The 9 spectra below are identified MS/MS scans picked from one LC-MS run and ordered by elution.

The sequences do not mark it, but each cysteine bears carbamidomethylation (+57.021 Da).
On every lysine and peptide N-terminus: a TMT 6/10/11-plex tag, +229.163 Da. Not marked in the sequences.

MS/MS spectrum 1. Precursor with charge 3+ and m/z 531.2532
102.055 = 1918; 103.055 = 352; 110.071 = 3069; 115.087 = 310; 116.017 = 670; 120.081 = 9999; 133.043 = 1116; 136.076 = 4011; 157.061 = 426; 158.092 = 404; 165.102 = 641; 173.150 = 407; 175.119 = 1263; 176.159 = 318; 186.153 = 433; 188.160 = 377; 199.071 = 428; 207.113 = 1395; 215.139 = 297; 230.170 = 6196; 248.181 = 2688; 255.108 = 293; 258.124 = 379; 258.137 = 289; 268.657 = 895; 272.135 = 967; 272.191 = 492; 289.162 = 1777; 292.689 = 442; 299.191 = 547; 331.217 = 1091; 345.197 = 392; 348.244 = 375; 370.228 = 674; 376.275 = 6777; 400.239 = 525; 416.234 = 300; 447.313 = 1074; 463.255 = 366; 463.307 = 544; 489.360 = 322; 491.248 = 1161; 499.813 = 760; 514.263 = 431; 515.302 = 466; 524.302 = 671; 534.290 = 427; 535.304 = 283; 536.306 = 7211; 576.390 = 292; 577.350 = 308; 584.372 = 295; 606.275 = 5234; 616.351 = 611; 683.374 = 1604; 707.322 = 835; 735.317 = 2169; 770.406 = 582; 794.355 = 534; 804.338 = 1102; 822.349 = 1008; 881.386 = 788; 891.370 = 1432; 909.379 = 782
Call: TCDESSFCK
Reliability: 99%
Monoisotopic mass: 1590.7424 Da | Share of listed intensity explained: 63%
Fragment annotation: imm. E at 102.055, imm. F at 120.081, imm. C(cam) at 133.043, whole tag at 230.170, y2 2+ at 268.657, b1 at 331.217, y1 at 376.275, a2 at 463.255, b2 at 491.248, y2 at 536.306, b3 at 606.275, y3 at 683.374, a4 at 707.322, b4 at 735.317, y4 at 770.406, a5 at 794.355, b5-H2O at 804.338, b5 at 822.349, a6 at 881.386, b6-H2O at 891.370, b6 at 909.379

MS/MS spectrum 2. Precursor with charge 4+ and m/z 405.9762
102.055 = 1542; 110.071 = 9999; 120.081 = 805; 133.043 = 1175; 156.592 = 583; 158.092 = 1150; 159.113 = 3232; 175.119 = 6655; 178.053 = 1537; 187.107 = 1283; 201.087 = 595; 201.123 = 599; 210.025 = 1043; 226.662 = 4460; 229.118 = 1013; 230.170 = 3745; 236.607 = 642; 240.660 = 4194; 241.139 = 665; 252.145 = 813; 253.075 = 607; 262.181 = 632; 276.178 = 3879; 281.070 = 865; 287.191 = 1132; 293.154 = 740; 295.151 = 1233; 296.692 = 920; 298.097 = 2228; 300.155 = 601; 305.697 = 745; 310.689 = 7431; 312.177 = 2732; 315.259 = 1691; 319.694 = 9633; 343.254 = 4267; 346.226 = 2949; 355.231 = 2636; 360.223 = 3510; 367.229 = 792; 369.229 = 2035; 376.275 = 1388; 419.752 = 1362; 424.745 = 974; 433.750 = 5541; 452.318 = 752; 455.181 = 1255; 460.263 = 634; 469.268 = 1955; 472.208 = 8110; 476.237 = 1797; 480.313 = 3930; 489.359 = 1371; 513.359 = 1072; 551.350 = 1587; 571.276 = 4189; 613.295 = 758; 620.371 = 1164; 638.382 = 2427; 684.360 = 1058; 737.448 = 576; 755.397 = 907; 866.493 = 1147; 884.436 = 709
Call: LHASVEALVCHR
Reliability: 99%
Monoisotopic mass: 1619.8769 Da | Share of listed intensity explained: 79%
Fragment annotation: imm. E at 102.055, imm. H at 110.071, imm. C(cam) at 133.043, y2 2+ at 156.592, y1-NH3 at 158.092, internal SV-CO at 159.113, y1 at 175.119, internal SV at 187.107, internal EA at 201.087, internal VE-CO at 201.123, internal VE at 229.118, whole tag at 230.170, y3 2+ at 236.607, b2 2+ at 240.660, b3 2+ at 276.178, y2-NH3 at 295.151, internal CH at 298.097, internal VEA at 300.155, b4-H2O 2+ at 310.689, y2 at 312.177, a1 at 315.259, b4 2+ at 319.694, b1 at 343.254, b5-H2O 2+ at 360.223, b5 2+ at 369.229, b6-H2O 2+ at 424.745, b6 2+ at 433.750, a2 at 452.318, y3-NH3 at 455.181, b7-H2O 2+ at 460.263, b7 2+ at 469.268, y3 at 472.208, b2 at 480.313, b3 at 551.350, y4 at 571.276, b4-H2O at 620.371, b4 at 638.382, y5 at 684.360, b5 at 737.448, y6 at 755.397, b6 at 866.493, y7 at 884.436

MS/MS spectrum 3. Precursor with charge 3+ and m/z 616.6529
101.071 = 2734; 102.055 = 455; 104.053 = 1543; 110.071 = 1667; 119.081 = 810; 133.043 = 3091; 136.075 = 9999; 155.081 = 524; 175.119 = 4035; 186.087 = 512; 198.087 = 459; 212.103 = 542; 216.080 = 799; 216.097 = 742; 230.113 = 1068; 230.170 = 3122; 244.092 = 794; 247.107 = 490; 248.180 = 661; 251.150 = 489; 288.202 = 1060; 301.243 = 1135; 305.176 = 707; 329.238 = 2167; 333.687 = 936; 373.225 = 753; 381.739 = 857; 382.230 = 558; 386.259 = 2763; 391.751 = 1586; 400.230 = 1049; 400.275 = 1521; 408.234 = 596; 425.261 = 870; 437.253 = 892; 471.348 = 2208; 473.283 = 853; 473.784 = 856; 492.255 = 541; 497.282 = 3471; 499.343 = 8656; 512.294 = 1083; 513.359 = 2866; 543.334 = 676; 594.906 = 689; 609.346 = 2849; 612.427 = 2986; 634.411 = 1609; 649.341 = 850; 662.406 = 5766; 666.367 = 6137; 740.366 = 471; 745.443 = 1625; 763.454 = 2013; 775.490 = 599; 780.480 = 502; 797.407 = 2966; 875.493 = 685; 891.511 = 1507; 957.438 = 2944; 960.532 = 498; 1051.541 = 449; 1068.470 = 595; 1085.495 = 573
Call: VGLYTQCMGPSHLR
Reliability: 99%
Monoisotopic mass: 1846.9385 Da | Share of listed intensity explained: 74%
Fragment annotation: imm. Q at 101.071, imm. M at 104.053, imm. H at 110.071, imm. C(cam) at 133.043, imm. Y at 136.075, internal GP at 155.081, y1 at 175.119, internal TQ-H2O at 212.103, internal TQ at 230.113, whole tag at 230.170, internal HL at 251.150, y2 at 288.202, a1 at 301.243, y5 2+ at 305.176, b1 at 329.238, y6 2+ at 333.687, b2 at 386.259, y3-NH3 at 408.234, y3 at 425.261, a3 at 471.348, b3 at 499.343, y4 at 512.294, y5 at 609.346, a4 at 634.411, y6-NH3 at 649.341, b4 at 662.406, y6 at 666.367, b5-H2O at 745.443, b5 at 763.454, y7 at 797.407, b6 at 891.511, y8 at 957.438, b7 at 1051.541, y9-NH3 at 1068.470, y9 at 1085.495
Probably mixed in: VALVYGQM[Oxidation]NEPPGAR [z=3] - y4 at 400.230, b2 at 400.275, y5 at 497.282, b3 at 513.359, b4 at 612.427, y7 at 740.366, b5 at 775.490

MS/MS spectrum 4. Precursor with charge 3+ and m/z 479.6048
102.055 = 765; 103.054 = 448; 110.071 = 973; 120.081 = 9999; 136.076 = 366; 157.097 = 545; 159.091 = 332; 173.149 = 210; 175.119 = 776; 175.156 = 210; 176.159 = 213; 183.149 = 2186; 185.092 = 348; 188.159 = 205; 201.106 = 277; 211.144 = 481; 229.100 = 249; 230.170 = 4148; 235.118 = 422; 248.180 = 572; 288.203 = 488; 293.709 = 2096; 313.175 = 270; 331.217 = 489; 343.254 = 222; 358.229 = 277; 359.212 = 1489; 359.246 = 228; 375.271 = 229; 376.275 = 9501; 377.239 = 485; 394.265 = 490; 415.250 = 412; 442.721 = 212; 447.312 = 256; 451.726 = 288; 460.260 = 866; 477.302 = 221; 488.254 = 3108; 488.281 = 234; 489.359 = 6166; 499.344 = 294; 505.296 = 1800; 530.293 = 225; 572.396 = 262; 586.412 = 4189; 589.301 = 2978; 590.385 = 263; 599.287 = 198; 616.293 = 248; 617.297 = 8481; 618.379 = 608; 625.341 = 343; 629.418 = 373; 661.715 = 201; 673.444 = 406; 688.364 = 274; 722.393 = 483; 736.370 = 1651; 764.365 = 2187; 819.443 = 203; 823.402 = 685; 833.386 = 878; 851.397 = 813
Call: EEEFSPLK
Reliability: 99%
Monoisotopic mass: 1435.7964 Da | Share of listed intensity explained: 81%
Fragment annotation: imm. E at 102.055, imm. F at 120.081, internal SP-CO at 157.097, internal PL-CO at 183.149, internal SP at 185.092, internal PL at 211.144, whole tag at 230.170, y3 2+ at 293.709, a1 at 331.217, b1 at 359.212, y1-NH3 at 359.246, y1 at 376.275, a2 at 460.260, b2 at 488.254, y2 at 489.359, y3 at 586.412, a3 at 589.301, b3-H2O at 599.287, b3 at 617.297, y4 at 673.444, a4 at 736.370, b4 at 764.365, a5 at 823.402, b5-H2O at 833.386, b5 at 851.397

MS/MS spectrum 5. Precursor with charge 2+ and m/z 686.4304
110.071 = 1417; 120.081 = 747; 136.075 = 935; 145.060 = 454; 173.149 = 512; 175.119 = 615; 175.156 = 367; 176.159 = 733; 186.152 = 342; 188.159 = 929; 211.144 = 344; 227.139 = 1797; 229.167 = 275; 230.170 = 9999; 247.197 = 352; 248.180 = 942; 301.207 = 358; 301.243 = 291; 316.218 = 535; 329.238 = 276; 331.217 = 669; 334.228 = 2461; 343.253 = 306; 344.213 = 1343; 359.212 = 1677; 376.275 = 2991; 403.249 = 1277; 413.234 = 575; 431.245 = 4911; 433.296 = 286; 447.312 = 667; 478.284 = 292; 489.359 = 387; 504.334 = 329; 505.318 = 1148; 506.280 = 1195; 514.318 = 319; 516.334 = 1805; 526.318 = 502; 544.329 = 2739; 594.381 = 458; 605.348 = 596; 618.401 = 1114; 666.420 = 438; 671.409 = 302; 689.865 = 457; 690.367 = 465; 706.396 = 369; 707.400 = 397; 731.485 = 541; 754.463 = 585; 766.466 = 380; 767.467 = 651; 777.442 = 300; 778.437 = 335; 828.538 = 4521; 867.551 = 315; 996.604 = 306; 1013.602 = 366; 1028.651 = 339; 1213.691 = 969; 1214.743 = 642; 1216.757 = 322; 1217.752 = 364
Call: NSIPLLEK
Reliability: 99%
Monoisotopic mass: 1370.8539 Da | Share of listed intensity explained: 56%
Fragment annotation: internal IP at 211.144, whole tag at 230.170, a1 at 316.218, b1 at 344.213, y1 at 376.275, a2 at 403.249, b2-H2O at 413.234, b2 at 431.245, y2 at 505.318, a3 at 516.334, b3-H2O at 526.318, b3 at 544.329, y3 at 618.401, y4 at 731.485, b5 at 754.463, y5 at 828.538, b6 at 867.551, y7 at 1028.651

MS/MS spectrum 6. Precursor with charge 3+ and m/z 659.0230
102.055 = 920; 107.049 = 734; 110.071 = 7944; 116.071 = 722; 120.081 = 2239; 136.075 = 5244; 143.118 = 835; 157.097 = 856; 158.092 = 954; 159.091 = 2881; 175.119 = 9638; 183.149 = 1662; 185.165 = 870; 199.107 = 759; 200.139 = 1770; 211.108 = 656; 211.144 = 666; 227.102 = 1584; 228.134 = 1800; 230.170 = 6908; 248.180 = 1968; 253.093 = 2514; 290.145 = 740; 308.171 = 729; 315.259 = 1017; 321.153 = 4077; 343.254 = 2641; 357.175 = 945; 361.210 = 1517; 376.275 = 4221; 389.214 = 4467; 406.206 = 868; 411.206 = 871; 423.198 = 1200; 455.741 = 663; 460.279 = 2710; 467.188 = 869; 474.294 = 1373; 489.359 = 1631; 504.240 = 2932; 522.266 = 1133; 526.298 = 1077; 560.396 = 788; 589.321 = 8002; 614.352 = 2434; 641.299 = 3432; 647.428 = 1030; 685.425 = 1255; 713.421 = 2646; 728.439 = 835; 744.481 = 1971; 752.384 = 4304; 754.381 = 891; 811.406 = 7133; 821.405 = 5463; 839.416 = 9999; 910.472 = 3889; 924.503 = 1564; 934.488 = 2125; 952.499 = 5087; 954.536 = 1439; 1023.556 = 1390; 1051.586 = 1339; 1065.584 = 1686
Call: IMDYSLLVGIHDVDR
Reliability: 99%
Monoisotopic mass: 1974.0447 Da | Share of listed intensity explained: 70%
Fragment annotation: imm. H at 110.071, imm. Y at 136.075, internal VG at 157.097, y1-NH3 at 158.092, y1 at 175.119, whole tag at 230.170, internal HD at 253.093, y2 at 290.145, internal GIH at 308.171, a1 at 315.259, y5 2+ at 321.153, b1 at 343.254, y3 at 389.214, y7 2+ at 406.206, internal GIHD at 423.198, y8 2+ at 455.741, internal HDVD at 467.188, b2 at 474.294, y4 at 504.240, b3 at 589.321, y5 at 641.299, b4 at 752.384, y6 at 754.381, y7 at 811.406, b5-H2O at 821.405, b5 at 839.416, y8 at 910.472, a6 at 924.503, b6-H2O at 934.488, b6 at 952.499, y9 at 1023.556, b7 at 1065.584

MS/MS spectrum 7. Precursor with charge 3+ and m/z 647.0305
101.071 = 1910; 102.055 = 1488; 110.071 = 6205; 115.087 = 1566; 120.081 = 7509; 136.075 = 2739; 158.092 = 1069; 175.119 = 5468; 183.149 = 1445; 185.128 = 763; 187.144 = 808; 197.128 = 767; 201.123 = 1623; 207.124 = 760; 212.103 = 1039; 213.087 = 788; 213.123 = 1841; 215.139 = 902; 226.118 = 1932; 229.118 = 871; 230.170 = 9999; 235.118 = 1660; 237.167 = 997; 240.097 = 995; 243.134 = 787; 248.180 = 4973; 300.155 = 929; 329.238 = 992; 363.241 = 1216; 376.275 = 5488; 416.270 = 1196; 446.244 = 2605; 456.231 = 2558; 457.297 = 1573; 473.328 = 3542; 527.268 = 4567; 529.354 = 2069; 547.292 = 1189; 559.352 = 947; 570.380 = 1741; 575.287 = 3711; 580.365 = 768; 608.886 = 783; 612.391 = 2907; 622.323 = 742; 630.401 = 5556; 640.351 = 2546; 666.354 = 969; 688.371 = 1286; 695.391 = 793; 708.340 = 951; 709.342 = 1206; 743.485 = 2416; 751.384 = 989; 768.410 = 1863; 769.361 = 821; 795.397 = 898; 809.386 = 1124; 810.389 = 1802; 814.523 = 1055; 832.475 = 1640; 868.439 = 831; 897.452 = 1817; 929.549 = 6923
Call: VSLTLADLEQLAGSHR
Reliability: 99%
Monoisotopic mass: 1938.0737 Da | Share of listed intensity explained: 47%
Fragment annotation: imm. Q at 101.071, imm. E at 102.055, imm. H at 110.071, y1-NH3 at 158.092, y1 at 175.119, whole tag at 230.170, internal LAD at 300.155, b1 at 329.238, b2 at 416.270, y4 at 456.231, y5 at 527.268, b3 at 529.354, b4-H2O at 612.391, b4 at 630.401, y6 at 640.351, b5 at 743.485, y7-NH3 at 751.384, y7 at 768.410, b6 at 814.523, y8 at 897.452, b7 at 929.549

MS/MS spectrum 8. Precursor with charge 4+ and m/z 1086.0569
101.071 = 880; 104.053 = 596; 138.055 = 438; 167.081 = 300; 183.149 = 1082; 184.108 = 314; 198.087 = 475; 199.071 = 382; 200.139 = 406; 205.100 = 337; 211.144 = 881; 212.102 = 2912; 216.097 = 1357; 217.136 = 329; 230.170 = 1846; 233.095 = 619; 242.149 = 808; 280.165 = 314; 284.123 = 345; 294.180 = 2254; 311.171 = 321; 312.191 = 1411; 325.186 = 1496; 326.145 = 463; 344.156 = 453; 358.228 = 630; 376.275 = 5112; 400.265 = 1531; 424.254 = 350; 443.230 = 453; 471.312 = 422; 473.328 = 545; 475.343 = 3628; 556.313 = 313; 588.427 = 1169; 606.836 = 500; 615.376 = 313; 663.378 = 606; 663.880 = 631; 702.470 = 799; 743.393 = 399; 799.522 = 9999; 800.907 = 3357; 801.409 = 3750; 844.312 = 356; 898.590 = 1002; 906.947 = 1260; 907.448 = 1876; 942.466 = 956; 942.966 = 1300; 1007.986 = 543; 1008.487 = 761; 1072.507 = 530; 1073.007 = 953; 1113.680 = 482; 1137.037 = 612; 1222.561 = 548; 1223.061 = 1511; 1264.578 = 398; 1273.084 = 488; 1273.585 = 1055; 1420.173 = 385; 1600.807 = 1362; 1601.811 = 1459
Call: QTRPVQSWLCDPDAMEQGDTPLTMLQSQVPNIVK
Reliability: 99%
Monoisotopic mass: 4340.2009 Da | Share of listed intensity explained: 94%
Fragment annotation: imm. Q at 101.071, imm. M at 104.053, internal PL-CO at 183.149, internal PN-CO at 184.108, internal QS-H2O at 198.087, internal TM-CO at 205.100, internal PL at 211.144, internal PN at 212.102, internal QS at 216.097, whole tag at 230.170, internal TM at 233.095, internal LQ at 242.149, internal PDA at 284.123, internal TPL-H2O at 294.180, internal VPN at 311.171, internal TPL at 312.191, internal PVQ at 325.186, internal QSQ-H2O at 326.145, internal QSQ at 344.156, b1 at 358.228, y1 at 376.275, y5 2+ at 400.265, internal VPNI at 424.254, internal PLTM at 443.230, y2 at 475.343, internal PLTML at 556.313, y3 at 588.427, b8 2+ at 606.836, b3 at 615.376, b9 2+ at 663.378, b9 2+ isotope at 663.880, y4 at 702.470, b10 2+ at 743.393, y5 at 799.522, b11 2+ at 800.907, b11 2+ isotope at 801.409, y6 at 898.590, b13 2+ at 906.947, b13 2+ isotope at 907.448, b14 2+ at 942.466, b14 2+ isotope at 942.966, b15 2+ at 1007.986, b15 2+ isotope at 1008.487, b16 2+ at 1072.507, b16 2+ isotope at 1073.007, y8 at 1113.680, b19 2+ at 1222.561, b19 2+ isotope at 1223.061, b20-NH3 2+ at 1264.578, b20 2+ at 1273.084, b20 2+ isotope at 1273.585, b23-NH3 2+ at 1420.173, b11 at 1600.807, b11 isotope at 1601.811

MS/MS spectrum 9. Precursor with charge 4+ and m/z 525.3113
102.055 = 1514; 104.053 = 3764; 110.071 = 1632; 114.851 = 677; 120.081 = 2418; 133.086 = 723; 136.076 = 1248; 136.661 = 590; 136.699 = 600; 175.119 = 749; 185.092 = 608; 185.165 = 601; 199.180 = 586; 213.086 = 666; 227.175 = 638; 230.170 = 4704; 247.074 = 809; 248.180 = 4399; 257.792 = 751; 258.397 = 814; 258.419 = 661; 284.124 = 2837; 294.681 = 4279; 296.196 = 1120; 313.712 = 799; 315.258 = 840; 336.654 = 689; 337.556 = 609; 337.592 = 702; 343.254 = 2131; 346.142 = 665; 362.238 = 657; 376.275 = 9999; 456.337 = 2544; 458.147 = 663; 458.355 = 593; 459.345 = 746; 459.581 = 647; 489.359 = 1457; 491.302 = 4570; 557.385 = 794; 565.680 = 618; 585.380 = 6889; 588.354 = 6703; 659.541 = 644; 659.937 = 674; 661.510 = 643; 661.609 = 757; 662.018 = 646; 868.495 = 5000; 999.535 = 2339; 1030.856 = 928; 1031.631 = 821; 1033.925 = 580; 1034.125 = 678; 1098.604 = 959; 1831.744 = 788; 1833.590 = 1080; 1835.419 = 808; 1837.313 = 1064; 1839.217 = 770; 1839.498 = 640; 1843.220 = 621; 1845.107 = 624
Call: LLEPADMVLLSVPDK
Reliability: 99%
Monoisotopic mass: 2097.2161 Da | Share of listed intensity explained: 63%
Fragment annotation: imm. E at 102.055, imm. M at 104.053, internal PD-CO at 185.092, internal LL-CO at 199.180, internal PD at 213.086, internal LL at 227.175, whole tag at 230.170, internal DM at 247.074, internal PAD at 284.124, y3 2+ at 294.681, a1 at 315.258, b1 at 343.254, internal DMV at 346.142, y1 at 376.275, b2 at 456.337, y2 at 491.302, a3 at 557.385, b3 at 585.380, y3 at 588.354, b6 at 868.495, b7 at 999.535, b8 at 1098.604

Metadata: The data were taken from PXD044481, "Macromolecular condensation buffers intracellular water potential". In terms of species, the sample is from Mus musculus. Recorded for this sample: material: primary lung fibroblasts; tmt channels: control, hypoosmotic, hyperosmotic, low temperature, high temperature (duplicates) mixed in one run. The peptides come from proteins digested with trypsin. Precursors were fragmented using HCD; instrument: Q Exactive.